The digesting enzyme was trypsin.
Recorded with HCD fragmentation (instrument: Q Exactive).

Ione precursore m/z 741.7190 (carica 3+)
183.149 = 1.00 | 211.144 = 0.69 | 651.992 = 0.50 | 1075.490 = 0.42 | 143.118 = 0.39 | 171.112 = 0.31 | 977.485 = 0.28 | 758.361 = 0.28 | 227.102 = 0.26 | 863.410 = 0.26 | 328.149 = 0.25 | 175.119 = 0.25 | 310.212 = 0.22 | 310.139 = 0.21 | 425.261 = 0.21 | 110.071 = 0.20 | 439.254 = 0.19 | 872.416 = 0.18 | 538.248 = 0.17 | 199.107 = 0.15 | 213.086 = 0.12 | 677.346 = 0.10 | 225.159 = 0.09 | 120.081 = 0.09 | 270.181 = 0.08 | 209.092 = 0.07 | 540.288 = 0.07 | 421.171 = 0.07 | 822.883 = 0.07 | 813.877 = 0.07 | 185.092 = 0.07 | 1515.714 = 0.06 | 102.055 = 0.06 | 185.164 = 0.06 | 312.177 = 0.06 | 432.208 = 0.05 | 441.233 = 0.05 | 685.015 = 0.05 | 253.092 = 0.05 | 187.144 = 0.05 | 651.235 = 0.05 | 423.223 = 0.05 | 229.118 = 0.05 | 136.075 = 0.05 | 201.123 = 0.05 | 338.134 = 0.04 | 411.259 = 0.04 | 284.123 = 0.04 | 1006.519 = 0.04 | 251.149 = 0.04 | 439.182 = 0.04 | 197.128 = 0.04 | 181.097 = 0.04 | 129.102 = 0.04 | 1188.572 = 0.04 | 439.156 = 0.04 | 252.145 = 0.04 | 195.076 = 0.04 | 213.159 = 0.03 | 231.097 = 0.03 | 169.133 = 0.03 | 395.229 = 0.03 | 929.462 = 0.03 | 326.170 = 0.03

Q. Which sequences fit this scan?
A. GLVPIVEPETLPDGEHDLHR
Confidence: 0.99

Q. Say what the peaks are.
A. 102.055 is imm(E), 110.071 is imm(H), 143.118 is a2, 169.133 is int VP-28, 171.112 is b2, 175.119 is y1, 183.149 is int PI-28, 185.092 is int PD-28, 185.164 is int LV-28, 197.128 is int VP, 199.107 is int EP-28, 201.123 is int VE-28, 209.092 is int EP-18, 211.144 is int PI, 213.086 is int PD, 213.159 is int LV, 227.102 is int EP, 229.118 is int VE, 231.097 is int ET, 251.149 is int LH, 253.092 is int HD, 270.181 is b3, 310.139 is int PET-18, 310.212 is int LVP, 312.177 is y2, 326.170 is int VEP, 328.149 is int PET, 425.261 is y3, 432.208 is y7^2, 439.156 is int DGEH, 439.254 is int PIVE, 441.233 is int PETL, 538.248 is y9^2, 540.288 is y4, 651.235 is int PDGEHD, 651.992 is y17^3, 677.346 is y5, 685.015 is y18^3, 758.361 is y13^2, 813.877 is y14-18^2, 822.883 is y14^2, 863.410 is y7, 872.416 is y15^2, 977.485 is y17^2, 1075.490 is y9, 1188.572 is y10, 1515.714 is y13